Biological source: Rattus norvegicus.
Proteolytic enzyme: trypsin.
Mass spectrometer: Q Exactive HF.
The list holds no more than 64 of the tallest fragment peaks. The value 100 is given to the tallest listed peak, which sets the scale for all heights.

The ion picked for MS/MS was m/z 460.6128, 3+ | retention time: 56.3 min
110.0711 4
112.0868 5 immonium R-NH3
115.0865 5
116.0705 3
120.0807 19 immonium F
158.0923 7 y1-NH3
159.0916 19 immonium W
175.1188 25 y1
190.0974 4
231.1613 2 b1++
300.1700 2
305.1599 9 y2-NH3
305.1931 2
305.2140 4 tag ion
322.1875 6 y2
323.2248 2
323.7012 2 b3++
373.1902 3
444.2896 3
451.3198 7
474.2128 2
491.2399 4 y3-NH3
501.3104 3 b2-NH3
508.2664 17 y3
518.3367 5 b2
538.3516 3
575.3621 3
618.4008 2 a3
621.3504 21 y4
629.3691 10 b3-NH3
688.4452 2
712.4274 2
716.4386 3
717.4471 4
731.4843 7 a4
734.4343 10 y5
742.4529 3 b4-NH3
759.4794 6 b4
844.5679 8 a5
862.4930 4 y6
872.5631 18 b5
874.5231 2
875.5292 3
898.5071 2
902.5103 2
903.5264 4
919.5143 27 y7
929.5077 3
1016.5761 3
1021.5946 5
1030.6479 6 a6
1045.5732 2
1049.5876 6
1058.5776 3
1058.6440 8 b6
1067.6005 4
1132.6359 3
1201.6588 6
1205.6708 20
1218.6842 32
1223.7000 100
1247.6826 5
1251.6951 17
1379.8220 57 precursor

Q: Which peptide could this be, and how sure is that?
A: [TMTpro]-RGQILWFR, probability 99%

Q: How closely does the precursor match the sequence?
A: The calculated m/z comes out at 460.6126, for an error of +0.5 ppm.